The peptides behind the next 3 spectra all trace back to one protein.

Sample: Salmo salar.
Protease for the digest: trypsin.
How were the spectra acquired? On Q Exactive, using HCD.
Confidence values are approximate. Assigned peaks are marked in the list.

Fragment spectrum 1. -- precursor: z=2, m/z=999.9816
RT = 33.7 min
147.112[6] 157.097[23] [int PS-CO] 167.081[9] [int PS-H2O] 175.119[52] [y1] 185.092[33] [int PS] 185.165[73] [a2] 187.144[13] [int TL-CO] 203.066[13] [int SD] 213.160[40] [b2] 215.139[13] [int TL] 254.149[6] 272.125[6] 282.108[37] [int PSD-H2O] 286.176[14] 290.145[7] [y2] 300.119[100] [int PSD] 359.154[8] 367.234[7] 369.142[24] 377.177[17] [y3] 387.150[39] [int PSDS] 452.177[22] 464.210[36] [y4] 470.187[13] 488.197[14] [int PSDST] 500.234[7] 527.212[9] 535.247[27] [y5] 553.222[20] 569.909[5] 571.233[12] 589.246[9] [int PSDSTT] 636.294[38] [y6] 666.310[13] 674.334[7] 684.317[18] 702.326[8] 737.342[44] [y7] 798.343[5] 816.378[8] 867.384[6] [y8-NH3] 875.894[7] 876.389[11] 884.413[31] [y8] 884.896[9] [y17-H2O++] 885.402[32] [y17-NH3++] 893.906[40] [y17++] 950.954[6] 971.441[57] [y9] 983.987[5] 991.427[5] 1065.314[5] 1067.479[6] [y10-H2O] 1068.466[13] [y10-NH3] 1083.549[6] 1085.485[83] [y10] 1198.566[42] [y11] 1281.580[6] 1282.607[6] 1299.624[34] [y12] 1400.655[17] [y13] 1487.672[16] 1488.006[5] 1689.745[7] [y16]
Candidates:
1) VLPSDSTTLNSFTTASSDR	99%

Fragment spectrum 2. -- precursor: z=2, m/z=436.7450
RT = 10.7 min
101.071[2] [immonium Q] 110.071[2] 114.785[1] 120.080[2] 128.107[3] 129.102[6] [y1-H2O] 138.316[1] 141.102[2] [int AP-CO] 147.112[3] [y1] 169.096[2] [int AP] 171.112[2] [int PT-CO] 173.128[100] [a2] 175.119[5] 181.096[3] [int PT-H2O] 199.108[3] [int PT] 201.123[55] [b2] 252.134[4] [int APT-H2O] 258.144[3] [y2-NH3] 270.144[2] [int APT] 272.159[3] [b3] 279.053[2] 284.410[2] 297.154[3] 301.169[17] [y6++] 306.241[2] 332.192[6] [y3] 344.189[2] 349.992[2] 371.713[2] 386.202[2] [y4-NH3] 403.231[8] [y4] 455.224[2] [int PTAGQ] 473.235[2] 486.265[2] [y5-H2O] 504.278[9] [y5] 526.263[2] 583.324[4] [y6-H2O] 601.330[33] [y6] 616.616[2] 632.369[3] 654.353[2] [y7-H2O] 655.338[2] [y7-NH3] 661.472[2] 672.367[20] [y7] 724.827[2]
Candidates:
1) SLAPTAGQK	99%

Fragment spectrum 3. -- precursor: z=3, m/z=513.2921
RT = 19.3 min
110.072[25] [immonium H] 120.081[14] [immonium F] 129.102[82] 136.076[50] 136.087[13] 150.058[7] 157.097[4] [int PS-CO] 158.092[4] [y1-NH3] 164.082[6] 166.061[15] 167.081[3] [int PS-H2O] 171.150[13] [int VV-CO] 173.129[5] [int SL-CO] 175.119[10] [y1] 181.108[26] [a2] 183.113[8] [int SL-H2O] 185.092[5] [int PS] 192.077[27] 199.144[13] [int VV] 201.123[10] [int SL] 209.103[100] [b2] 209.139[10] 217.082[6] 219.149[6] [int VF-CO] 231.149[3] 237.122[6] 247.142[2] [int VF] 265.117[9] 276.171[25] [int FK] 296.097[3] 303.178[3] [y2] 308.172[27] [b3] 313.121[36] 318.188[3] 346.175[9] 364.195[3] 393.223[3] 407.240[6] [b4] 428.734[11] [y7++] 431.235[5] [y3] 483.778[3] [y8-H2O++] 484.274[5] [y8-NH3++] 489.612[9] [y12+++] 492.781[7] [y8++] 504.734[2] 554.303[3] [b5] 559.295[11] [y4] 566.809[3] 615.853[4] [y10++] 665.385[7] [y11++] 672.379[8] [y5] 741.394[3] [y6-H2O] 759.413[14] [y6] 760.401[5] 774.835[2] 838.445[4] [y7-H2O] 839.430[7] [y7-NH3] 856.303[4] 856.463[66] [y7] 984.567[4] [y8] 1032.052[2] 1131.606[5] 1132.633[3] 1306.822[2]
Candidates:
1) AHVVFKPSLQQQR	99%

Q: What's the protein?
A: Inter-alpha-trypsin inhibitor heavy chain H2 (LOC106609267, A0A1S3SG78).

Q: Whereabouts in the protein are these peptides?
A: AHVVFKPSLQQQR (238-250), VLPSDSTTLNSFTTASSDR (524-542), SLAPTAGQK (588-596).

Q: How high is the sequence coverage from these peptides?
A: Coverage by residue: 41 of 941 (4%).